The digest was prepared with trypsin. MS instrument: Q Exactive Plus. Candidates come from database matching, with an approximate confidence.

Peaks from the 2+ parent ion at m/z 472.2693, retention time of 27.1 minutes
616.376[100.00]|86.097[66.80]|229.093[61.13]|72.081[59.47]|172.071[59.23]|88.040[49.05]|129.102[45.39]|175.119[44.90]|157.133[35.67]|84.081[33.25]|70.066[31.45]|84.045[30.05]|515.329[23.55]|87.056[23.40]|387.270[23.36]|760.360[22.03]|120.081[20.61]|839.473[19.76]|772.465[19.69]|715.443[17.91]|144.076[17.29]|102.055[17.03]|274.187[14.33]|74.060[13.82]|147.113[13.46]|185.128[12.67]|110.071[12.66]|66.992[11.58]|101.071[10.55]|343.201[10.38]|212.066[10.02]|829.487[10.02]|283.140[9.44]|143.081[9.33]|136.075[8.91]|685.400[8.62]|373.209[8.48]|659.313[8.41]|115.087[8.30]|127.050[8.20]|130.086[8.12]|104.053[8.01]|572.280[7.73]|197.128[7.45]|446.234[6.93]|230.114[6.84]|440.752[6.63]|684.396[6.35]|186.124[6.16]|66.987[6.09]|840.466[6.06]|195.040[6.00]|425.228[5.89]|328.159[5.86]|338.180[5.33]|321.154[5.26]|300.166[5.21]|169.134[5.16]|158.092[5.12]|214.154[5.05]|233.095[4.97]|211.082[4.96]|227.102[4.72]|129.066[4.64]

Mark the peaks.
y5 at 616.376, immonium L/I at 86.097, b3 at 229.093, immonium V at 72.081, b2 at 172.071, y1 at 175.119, immonium Q-NH3 at 84.045, y4 at 515.329, a1 at 87.056, y3 at 387.270, y7 at 772.465, y6 at 715.443, a2 at 144.076, y2 at 274.187, immonium T at 74.060, immonium Q at 101.071, b3-NH3 at 212.066, y8 at 829.487, int. TQ at 230.114, b4 at 328.159, a4 at 300.166, y1-NH3 at 158.092, b3-H2O at 211.082

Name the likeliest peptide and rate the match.
#1 NGGVTQLVR [0.99]